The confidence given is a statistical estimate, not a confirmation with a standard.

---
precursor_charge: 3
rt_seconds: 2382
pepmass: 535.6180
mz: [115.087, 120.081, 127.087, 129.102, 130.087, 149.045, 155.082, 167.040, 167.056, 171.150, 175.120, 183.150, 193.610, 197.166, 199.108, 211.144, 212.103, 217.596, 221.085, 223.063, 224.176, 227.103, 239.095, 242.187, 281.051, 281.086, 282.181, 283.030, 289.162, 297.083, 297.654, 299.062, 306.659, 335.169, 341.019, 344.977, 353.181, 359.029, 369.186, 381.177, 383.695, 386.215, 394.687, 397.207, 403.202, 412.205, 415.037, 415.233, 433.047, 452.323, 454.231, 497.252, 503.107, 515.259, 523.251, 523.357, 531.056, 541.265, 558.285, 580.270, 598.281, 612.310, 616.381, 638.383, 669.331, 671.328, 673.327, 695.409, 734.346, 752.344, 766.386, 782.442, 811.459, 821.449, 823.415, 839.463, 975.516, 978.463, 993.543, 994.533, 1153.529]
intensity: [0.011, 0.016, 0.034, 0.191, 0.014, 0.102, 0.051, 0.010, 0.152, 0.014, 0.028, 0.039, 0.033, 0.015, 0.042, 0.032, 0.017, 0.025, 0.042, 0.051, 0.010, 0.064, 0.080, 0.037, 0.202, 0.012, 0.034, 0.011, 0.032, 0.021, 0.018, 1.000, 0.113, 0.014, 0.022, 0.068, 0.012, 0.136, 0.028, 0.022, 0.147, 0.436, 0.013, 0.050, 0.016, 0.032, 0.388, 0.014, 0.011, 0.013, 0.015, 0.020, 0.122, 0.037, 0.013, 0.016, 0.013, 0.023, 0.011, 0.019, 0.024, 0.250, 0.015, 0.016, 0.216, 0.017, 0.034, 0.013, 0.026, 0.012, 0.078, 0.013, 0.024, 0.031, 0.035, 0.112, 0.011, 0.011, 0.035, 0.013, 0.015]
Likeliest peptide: KLPLADGSGPGPEPGGR (confident)
Mods: none
Calculated monoisotopic mass: 1603.8318 Da
Mass error: +0.2 ppm
Share of listed intensity explained: 38%
Bonds covered: 13 of 16
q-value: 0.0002
Stretches of unproven order: K1-L2, P3-L4
Fragment ions: 175.120 y1, 289.162 y3, 386.215 y4, 193.610 y4(2+), 515.259 y5, 612.310 y6, 306.659 y6(2+), 669.331 y7, 335.169 y7(2+), 766.386 y8, 383.695 y8(2+), 412.205 y9(2+), 1153.529 y13, 242.187 b2, 452.323 b4, 523.357 b5, 638.383 b6, 695.409 b7, 782.442 b8, 839.463 b9, 993.543 b11, 369.186 y4-NH3, 497.252 y5-H2O, 297.654 y6-H2O(2+), 403.202 y9-H2O(2+), 673.327 y15-H2O(2+), 224.176 b2-H2O, 821.449 b9-H2O, 212.103 internal GPG, 282.181 internal PLA, 381.177 internal PGPE, 397.207 internal PLAD, 454.231 internal PLADG, 541.265 internal PLADGS

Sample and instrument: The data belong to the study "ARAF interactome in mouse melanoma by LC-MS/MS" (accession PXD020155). Species sampled: Mus musculus. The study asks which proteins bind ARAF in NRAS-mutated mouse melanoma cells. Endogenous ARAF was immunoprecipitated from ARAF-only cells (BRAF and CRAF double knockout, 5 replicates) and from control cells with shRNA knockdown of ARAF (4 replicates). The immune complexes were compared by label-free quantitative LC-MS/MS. Sample details: strain: NRAS-mutated mouse melanoma cells; material: cultured melanoma cells; medium: HAM F-12 with 10% fetal bovine serum; extract: anti-ARAF immunoprecipitation, on-bead tryptic digest. The protein sample was treated with trypsin for digestion. MS instrument: Q Exactive HF-X | fragmentation: HCD.